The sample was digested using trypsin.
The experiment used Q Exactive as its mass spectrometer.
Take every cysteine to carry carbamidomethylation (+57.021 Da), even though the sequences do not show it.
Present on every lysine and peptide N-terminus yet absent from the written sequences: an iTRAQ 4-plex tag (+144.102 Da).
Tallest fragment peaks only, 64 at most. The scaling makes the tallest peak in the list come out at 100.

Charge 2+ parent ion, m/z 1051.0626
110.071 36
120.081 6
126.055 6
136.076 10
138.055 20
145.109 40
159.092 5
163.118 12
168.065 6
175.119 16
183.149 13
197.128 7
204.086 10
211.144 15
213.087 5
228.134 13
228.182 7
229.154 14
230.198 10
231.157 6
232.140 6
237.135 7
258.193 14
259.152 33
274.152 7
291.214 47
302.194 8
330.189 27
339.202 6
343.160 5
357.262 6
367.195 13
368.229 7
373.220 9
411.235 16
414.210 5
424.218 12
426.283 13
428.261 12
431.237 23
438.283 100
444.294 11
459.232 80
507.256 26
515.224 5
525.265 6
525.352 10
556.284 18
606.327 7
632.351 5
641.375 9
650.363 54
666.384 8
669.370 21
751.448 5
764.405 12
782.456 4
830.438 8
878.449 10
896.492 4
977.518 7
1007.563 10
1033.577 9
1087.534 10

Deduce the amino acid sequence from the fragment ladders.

The precursor ion (m/z 1051.0626, charge 2+) has a neutral mass of 2100.111 Da.

The y ions, taken from the C-terminus, build up from water plus a proton (19.018):
y1 291.214: +272.196 = K(+144.10)
y2 438.283: +147.069 = F
y4 650.363: +212.080 = possibly D + P (order not shown)
y5 764.405: +114.042 = N
y6 878.449: +114.044 = N
y7 977.518: +99.069 = V
From the last y ion to the whole peptide (MH+): 1123.60 = a stretch that the mass alone does not identify

Stepping through the b ions from the N-terminus, beginning from a proton (1.007):
b1 259.152: +258.145 = N with the terminal +144.10
b2 330.189: +71.037 = A
b3 459.232: +129.043 = E
b4 556.284: +97.052 = P
b5 669.370: +113.086 = L/I
b6 782.456: +113.086 = L/I
b7 896.492: +114.036 = N

Across the two ladders, b 896.492 to the complement of y 977.518: 228.12 = possibly D + L/I, or E + V (order not shown)

Result: NAEPLLN{228.12}VNN{212.080}FK, incomplete where a mass is shown. L stands for leucine or isoleucine, which have the same mass.

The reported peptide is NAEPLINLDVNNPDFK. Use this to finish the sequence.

LD accounts for the 228.12 gap (calc. 228.111).
PD accounts for the 212.080 gap (calc. 212.080).
Total: 2100.110 Da calculated, 2100.111 Da from the precursor.

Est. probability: 99%
Ion assignments:
y1: 291.214
y2: 438.283
y4: 650.363
y5: 764.405
y6: 878.449
y7: 977.518
b1: 259.152
b2: 330.189
b3: 459.232
b4: 556.284
b5: 669.370
b6: 782.456
b7: 896.492
y4-18: 632.351
a1: 231.157
a2: 302.194
a3: 431.237
a5: 641.375
int. PL-28: 183.149
int. PL: 211.144
int. PD: 213.087
int. IN: 228.134
int. NLD: 343.160
int. PLINLD: 666.384
immonium F: 120.081
tag ion: 145.109